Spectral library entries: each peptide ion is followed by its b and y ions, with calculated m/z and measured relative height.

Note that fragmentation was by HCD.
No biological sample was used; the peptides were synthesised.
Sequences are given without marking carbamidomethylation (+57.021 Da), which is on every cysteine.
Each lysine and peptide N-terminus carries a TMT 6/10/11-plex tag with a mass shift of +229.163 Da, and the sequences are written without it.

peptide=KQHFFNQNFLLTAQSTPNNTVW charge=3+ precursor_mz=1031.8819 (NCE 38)
205.097 9 y1
304.166 5 y2
358.247 1 b2(2+)
426.776 12 b3(2+)
500.311 13 b4(2+)
573.845 12 b5(2+)
587.428 10 b1
630.866 17 b6(2+)
694.896 29 b7(2+)
715.487 9 b2
730.352 4 y6
751.917 98 b8(2+)
825.451 100 b9(2+)
852.546 11 b3
881.993 62 b10(2+)
938.535 26 b11(2+)
989.059 6 b12(2+)
999.614 7 b4
1024.578 5 b13(2+)
1088.607 3 b14(2+)
1146.682 5 b5
1260.725 4 b6
1388.784 2 b7
1502.827 3 b8

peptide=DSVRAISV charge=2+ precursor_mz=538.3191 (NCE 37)
118.086 19 y1
205.118 92 y2
318.202 4 y3
344.203 100 b4(2+)
345.197 54 b1
366.224 9 y7(2+)
379.722 47 b5(2+)
432.229 31 b2
436.264 53 b6(2+)
479.780 70 b7(2+)
531.298 51 b3
545.341 9 y5
644.409 8 y6
687.399 3 b4
731.441 78 y7
758.436 3 b5

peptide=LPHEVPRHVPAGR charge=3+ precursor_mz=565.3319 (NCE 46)
175.119 100 y1
232.140 7 y2
289.187 21 b3(2+)
303.178 4 y3
343.254 46 b1
353.708 12 b4(2+)
400.230 33 y4
440.307 19 b2
445.259 13 y8(2+)
494.794 14 y9(2+)
499.299 11 y5
529.819 9 b7(2+)
559.315 6 y10(2+)
577.366 14 b3
598.349 6 b8(2+)
627.844 3 y11(2+)
636.358 20 y6
676.371 20 y12(2+)
706.409 13 b4
805.477 6 b5

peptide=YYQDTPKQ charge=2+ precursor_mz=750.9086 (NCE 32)
393.234 51 b1
504.334 9 y2
556.297 20 b2
601.387 78 y3
677.874 43 b7(2+)
684.355 13 b3
702.435 100 y4
799.382 97 b4
817.462 12 y5
900.430 30 b5
945.520 15 y6
1108.584 18 y7

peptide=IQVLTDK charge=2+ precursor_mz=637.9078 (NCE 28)
343.254 64 b1
376.276 100 y1
471.313 33 b2
491.303 11 y2
570.381 34 b3
592.350 34 y3
683.465 26 b4
705.434 34 y4
784.513 8 b5
804.503 23 y5
899.540 63 b6
932.561 47 y6

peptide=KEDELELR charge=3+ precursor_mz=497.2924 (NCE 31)
175.119 11 y1
288.203 47 y2
294.218 2 b1(2+)
358.739 4 b2(2+)
416.252 25 b3(2+)
417.246 1 y3
480.774 16 b4(2+)
530.330 4 y4
537.316 16 b5(2+)
601.837 100 b6(2+)
658.379 13 b7(2+)
659.372 12 y5
774.399 2 y6
903.442 1 y7

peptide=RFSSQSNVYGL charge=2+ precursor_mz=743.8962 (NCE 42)
132.102 8 y1
189.123 10 y2
352.187 4 y3
386.271 9 b1
418.235 16 b5(2+)
461.751 30 b6(2+)
518.772 100 b7(2+)
533.340 2 b2
568.307 8 b8(2+)
620.372 1 b3
707.404 6 b4
835.462 5 b5
922.494 10 b6
1036.537 40 b7
1135.606 3 b8

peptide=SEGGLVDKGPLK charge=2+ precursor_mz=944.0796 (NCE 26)
376.276 24 y1
446.245 11 b2
558.363 5 y6(2+)
586.413 10 y3
643.434 11 y4
673.372 10 b5
721.461 18 y10(2+)
756.445 15 b11(2+)
772.440 15 b6
785.982 6 y11(2+)
887.467 100 b7
1000.692 94 y5
1115.719 15 y6
1244.725 10 b8
1301.747 10 b9
1511.883 9 b11

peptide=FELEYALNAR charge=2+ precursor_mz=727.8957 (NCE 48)
175.119 75 y1
246.156 22 y2
360.199 11 y3
377.239 39 b1
473.283 4 y4
506.281 89 b2
544.320 8 y5
619.365 46 b3
707.383 17 y6
748.408 100 b4
836.426 4 y7
911.471 27 b5
949.510 7 y8
982.508 10 b6
1078.553 3 y9

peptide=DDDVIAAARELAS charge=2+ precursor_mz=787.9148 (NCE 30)
345.197 2 b1
460.224 3 b2
575.251 6 b3
578.812 2 b9(2+)
643.333 1 b10(2+)
674.319 1 b4
699.875 2 b11(2+)
735.393 4 b12(2+)
788.426 100 y8
858.441 1 b6
901.510 1 y9
1000.579 3 y10
1115.605 2 y11

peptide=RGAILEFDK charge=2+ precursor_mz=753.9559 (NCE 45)
376.276 100 y1
386.271 31 b1
435.274 3 b6(2+)
443.293 8 b2
491.303 9 y2
497.295 92 y6(2+)
514.330 12 b3
627.414 10 b4
638.371 15 y3
740.498 6 b5
767.414 12 y4
869.541 20 b6
880.498 9 y5
993.582 4 y6
1016.609 4 b7
1121.640 6 y8
1131.636 41 b8

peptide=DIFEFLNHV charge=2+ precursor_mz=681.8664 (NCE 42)
255.145 38 y2
345.197 48 b1
369.188 5 y3
458.281 37 b2
605.350 33 b3
734.392 100 b4
881.461 49 b5
994.545 11 b6
1108.588 7 b7